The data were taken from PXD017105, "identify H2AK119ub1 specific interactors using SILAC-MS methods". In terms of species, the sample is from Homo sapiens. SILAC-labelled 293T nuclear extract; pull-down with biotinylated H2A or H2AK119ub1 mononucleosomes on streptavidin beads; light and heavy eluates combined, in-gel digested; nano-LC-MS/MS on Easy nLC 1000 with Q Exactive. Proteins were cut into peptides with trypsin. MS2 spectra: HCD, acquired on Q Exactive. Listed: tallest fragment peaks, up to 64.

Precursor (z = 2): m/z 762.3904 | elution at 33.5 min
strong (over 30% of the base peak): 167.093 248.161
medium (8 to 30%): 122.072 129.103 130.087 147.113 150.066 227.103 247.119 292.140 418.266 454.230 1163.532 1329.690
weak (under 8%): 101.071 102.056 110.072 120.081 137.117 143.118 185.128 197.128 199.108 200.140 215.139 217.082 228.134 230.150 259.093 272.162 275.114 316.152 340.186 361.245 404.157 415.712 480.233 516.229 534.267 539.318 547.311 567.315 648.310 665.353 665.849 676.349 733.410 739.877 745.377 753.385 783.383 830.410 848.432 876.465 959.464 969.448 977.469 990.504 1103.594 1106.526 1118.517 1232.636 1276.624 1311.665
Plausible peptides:
  H(+57.02)PELNISEEGITK | 65%
  (+57.02)-HPELNISEEGITK | 25%
The site of the modification is ambiguous.
Protein's organism: Homo sapiens
Interpreted peaks, assuming the first:
167.09	a1+
248.16	y2+
1329.69	y12+
129.10	y1-H2O+
147.11	y1+
227.10	PE internal
1163.53	b10+
418.27	y4+
292.14	b2+
454.23	PELN internal
130.09	y1-NH3+
230.15	y2-H2O+
648.31	b5+
1103.59	y10+
110.07	immonium H
199.11	PE-CO internal
547.31	y5+
102.06	immonium E
665.85	y12++ 13C
665.35	y12++
340.19	PEL internal
990.50	y9+
567.32	PELNI internal
1232.64	y11+
534.27	b4+
197.13	IT-H2O internal
977.47	b8+
1276.62	b11+
848.43	b7+
200.14	LN-CO internal
876.47	y8+
228.13	LN internal
745.38	y7-H2O+
676.35	y6+
415.71	b7-H2O++
272.16	GIT internal
959.46	b8-H2O+
480.23	b8-H2O++
830.41	b7-H2O+
259.09	EE internal
361.25	y3+
753.39	parent-H2O++
215.14	IT internal
217.08	SE internal